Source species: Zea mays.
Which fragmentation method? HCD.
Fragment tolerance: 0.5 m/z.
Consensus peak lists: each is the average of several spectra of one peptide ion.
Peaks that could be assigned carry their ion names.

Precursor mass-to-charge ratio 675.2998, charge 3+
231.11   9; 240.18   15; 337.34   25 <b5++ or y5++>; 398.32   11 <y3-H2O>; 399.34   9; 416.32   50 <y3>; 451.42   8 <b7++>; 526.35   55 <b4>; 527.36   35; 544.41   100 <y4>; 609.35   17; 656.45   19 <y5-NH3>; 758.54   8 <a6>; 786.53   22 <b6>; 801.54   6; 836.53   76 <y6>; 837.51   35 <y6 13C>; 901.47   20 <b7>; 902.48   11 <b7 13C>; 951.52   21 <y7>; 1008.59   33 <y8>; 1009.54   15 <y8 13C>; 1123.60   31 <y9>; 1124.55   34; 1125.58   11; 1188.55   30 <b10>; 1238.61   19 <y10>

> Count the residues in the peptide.
16 residues in total.

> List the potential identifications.
LHQM[Oxidation]M[Oxidation]LDDGDYEQLQR
Reliability: 0.99

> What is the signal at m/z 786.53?
You are looking at b6 at m/z 786.53, which corresponds to the first 6 residues (LHQMML), charge 1+.

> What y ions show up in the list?
y3, y4, y6, y7, y8, y9 and y10.

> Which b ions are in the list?
b4, b6, b7 and b10.

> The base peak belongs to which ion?
The ion at m/z 544.41 is y4, corresponding to the last 4 residues (QLQR), charge 1+.